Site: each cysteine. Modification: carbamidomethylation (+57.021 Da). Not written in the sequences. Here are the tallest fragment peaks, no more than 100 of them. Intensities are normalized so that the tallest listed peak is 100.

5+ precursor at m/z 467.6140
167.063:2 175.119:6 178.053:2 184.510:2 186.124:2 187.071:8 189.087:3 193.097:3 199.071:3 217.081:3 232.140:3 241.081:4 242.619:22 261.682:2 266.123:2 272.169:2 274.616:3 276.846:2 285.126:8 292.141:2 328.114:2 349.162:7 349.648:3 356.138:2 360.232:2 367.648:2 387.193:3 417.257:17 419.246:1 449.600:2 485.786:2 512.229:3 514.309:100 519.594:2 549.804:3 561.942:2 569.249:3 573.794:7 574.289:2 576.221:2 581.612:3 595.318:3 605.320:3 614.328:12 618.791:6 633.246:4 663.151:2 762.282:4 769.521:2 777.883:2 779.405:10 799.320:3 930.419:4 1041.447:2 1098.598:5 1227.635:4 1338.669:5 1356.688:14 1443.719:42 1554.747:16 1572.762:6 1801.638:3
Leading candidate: M(+15.99)AHGYGEESEEERGLEPGKGR
Estimated confidence: 0.98
Molecular formula: C95H148N30O37S
Backbone bonds with an ion: 13 of 20
Protein match: Secretogranin-1 (CHGB, P05060)
Location: 397-417
Organism: Homo sapiens
Matched peaks:
  175.12 y1
  186.12 internal GK
  187.07 internal GE
  189.09 internal ES-CO
  199.07 internal ES-H2O
  217.08 internal ES
  232.14 y2
  266.12 internal AHG
  292.14 b3-CH4SO
  349.16 b4-CH4SO
  356.14 b3
  360.23 y3
  417.26 y4
  512.23 b5-CH4SO
  514.31 y5
  549.80 y10++
  569.25 b6-CH4SO
  576.22 b5
  605.32 y11-H2O++
  614.33 y11++
  633.25 b6
  762.28 b7
  777.88 y14-H2O++
  1098.60 y10
  1227.64 y11
  1338.67 y12-H2O
  1356.69 y12
  1443.72 y13
  1554.75 y14-H2O
  1572.76 y14

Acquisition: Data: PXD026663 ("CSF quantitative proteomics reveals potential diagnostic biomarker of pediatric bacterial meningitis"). The sample comes from Homo sapiens. The sample: material: cerebrospinal fluid. The proteins were cleaved with trypsin. Instrument used: Q Exactive. Note that fragments of known charge are reported as if singly charged.